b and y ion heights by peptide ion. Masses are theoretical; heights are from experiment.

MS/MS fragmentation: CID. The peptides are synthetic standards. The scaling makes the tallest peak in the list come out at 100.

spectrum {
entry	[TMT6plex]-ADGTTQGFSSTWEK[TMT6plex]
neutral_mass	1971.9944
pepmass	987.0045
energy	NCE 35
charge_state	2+
Mass         Intensity    assignment
======================================
301.21       8            b1
376.28       42           y1
416.23       89           b2
473.26       13           b3
505.32       21           y2
557.29       2            y7++
574.30       18           b4
675.35       18           b5
691.40       29           y3
792.45       20           y4
803.41       37           b6
860.43       18           b7
879.48       27           y5
966.51       48           y6
1007.50      31           b8
1094.53      17           b9
1113.58      15           y7
1170.60      58           y8
1181.56      9            b10
1282.61      20           b11
1298.66      18           y9
1399.71      26           y10
1468.69      12           b12
1500.75      5            y11
1557.77      100          y12
1597.73      40           b13
1672.80      18           y13
}

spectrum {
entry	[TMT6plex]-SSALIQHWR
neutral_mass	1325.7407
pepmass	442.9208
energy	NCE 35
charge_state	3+
Mass         Intensity    assignment
======================================
175.12       7            y1
249.63       11           y3++
313.66       4            y4++
317.20       1            b1
361.20       29           y2
370.20       19           y5++
404.23       3            b2
426.75       5            y6++
462.26       1            y7++
475.27       35           b3
483.78       10           b7++
498.26       57           y3
505.78       2            y8++
576.82       6            b8++
588.36       100          b4
626.32       54           y4
701.44       21           b5
739.40       9            y5
829.50       10           b6
}

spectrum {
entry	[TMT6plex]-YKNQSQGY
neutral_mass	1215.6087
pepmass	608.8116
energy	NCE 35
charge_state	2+
Mass         Intensity    assignment
======================================
182.08       5            y1
239.10       7            y2
367.16       20           y3
382.22       15           b4++
425.73       31           b5++
454.19       31           y4
489.76       100          b6++
518.27       51           b7++
521.33       80           b2
582.25       21           y5
635.37       26           b3
696.29       39           y6
763.43       82           b4
850.46       74           b5
978.52       10           b6
}

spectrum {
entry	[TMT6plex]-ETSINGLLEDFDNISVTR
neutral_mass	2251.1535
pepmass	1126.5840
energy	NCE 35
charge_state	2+
Mass         Intensity    assignment
======================================
359.21       11           b1
460.26       10           b2
462.27       7            y4
547.29       16           b3
575.35       4            y5
660.38       23           b4
689.39       100          y6
739.88       2            y13++
774.42       26           b5
796.90       4            y14++
804.42       8            y7
831.44       35           b6
944.53       36           b7
947.48       2            y17++
951.49       79           y8
1057.61      28           b8
1066.52      35           y9
1186.65      27           b9
1195.56      20           y10
1301.68      64           b10
1308.64      34           y11
1421.73      6            y12
1448.75      4            b11
1478.75      30           y13
1563.77      58           b12
1592.79      26           y14
1677.82      5            b13
1705.88      4            y15
1790.90      8            b14
1792.91      7            y16
1877.93      3            b15
1893.96      9            y17
}

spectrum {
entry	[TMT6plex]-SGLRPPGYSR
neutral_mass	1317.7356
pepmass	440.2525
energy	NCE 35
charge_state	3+
Mass         Intensity    assignment
======================================
131.58       2            y2++
175.12       8            y1
262.15       1            y2
290.15       12           y5++
317.20       3            b1
322.21       100          b4++
338.67       52           y6++
370.73       1            b5++
374.22       14           b2
416.72       2            y7++
419.26       4            b6++
425.21       10           y3
447.77       9            b7++
473.27       2            y8++
482.24       14           y4
487.31       36           b3
501.78       12           y9++
529.30       36           b8++
572.82       40           b9++
579.29       40           y5
643.41       6            b4
676.34       84           y6
}

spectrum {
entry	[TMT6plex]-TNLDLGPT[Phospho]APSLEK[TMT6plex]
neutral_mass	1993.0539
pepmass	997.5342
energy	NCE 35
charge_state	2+
Mass         Intensity    assignment
======================================
331.22       3            b1
376.28       19           y1
445.26       4            b2
505.32       4            y2
558.34       7            b3
576.30       2            y8++
604.81       4            y9++
618.40       4            y3
661.35       1            y10++
673.37       75           b4
705.43       3            y4
775.41       6            y12++
786.46       31           b5
802.49       60           y5
832.43       9            y13++
843.48       25           b6
873.52       100          y6
940.53       68           b7
1054.54      9            y7
1121.54      3            b8
1151.59      5            y8
1192.58      4            b9
1208.61      13           y9
1321.70      23           y10
1436.72      3            y11
1618.79      8            b13
}

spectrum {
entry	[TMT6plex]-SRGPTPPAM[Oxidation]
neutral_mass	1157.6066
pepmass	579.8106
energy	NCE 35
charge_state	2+
Mass         Intensity    assignment
======================================
431.20       100          y4
461.77       25           b7++
497.29       100          b8++
530.32       25           b3
728.43       75           b5
993.57       25           b8
}

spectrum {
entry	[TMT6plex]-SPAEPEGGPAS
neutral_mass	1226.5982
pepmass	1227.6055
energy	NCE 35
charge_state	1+
Mass         Intensity    assignment
======================================
485.29       10           b3
614.33       100          b4
711.39       3            b5
743.32       2            y8
840.43       32           b6
897.45       15           b7
911.41       49           y10
954.47       32           b8
1051.53      3            b9
1122.56      43           b10
}

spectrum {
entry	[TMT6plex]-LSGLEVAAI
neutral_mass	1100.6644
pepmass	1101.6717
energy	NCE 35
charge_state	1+
Mass         Intensity    assignment
======================================
343.25       2            b1
430.29       4            b2
487.31       6            b3
600.39       14           b4
729.43       70           b5
828.50       75           b6
899.54       96           b7
970.58       100          b8
}

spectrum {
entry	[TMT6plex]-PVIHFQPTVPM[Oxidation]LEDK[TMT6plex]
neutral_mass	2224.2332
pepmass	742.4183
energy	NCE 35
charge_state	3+
Mass         Intensity    assignment
======================================
338.72       9            b4++
376.28       10           y1
412.26       6            b5++
426.29       3            b2
476.28       59           b6++
489.26       41           y6++
491.30       8            y2
524.81       3            b7++
538.80       5            y7++
539.38       12           b3
575.33       12           b8++
620.35       13           y3
624.87       33           b9++
637.85       31           y9++
676.43       13           b4
701.88       3            y10++
746.91       1            b11++
803.45       4            b12++
823.50       13           b5
843.94       2            y12++
867.98       6            b13++
880.46       3            y5
925.49       6            b14++
951.56       44           b6
977.52       100          y6
1076.59      4            y7
1149.66      2            b8
1248.73      23           b9
1274.69      12           y9
}